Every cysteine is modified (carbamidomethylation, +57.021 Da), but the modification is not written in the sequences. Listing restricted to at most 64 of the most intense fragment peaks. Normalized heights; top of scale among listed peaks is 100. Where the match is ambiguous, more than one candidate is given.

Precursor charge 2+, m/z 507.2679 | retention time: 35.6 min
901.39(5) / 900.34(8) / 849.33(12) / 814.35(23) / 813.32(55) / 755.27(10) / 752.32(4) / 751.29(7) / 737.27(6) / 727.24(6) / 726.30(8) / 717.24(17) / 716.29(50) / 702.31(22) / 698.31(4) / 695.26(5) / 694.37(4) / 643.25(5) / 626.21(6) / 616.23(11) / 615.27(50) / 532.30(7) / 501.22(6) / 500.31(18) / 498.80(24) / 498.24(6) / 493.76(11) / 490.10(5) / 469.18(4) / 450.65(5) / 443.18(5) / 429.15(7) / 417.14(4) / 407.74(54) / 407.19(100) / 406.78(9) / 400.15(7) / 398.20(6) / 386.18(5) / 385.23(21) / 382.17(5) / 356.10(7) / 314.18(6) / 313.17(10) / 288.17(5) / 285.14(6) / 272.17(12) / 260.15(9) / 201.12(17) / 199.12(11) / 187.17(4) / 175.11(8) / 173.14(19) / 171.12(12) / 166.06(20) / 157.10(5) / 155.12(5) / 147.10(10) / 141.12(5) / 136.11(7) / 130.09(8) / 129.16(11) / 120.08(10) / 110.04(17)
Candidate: LSPTDN[Deamidated]LPR (98%)
PTMs: deamidation on N6
Elemental formula: C43H72N12O16
Theoretical neutral mass: 1012.5189 Da
Mass error: +2.3 ppm
Intensity explained: 52%
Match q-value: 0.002
Observed mass: 1012.521 Da
Interpreted peaks: y(1)-H2O = 157.10; a(2) = 173.14; y(1) = 175.11; b(2) = 201.12; y(2) = 272.17; y(3) = 385.23; y(3) isotope = 386.18; y(7)++ = 407.19; parent-H2O++ = 498.24; y(4) = 500.31; y(4) isotope = 501.22; y(5) = 615.27; y(5) isotope = 616.23; y(6)-H2O = 698.31; y(6) = 716.29; y(6) isotope = 717.24; y(7) = 813.32; y(7) isotope = 814.35; y(8) = 900.34; y(8) isotope = 901.39

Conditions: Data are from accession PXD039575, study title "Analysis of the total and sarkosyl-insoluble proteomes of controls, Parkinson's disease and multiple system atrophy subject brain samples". The sample was taken from Homo sapiens. The sample: material: post-mortem brain tissue. Digestion enzyme: trypsin. Peptides were fragmented with HCD and the spectra were recorded on Orbitrap Fusion Lumos. Fragment m/z values are accurate only to about 0.5.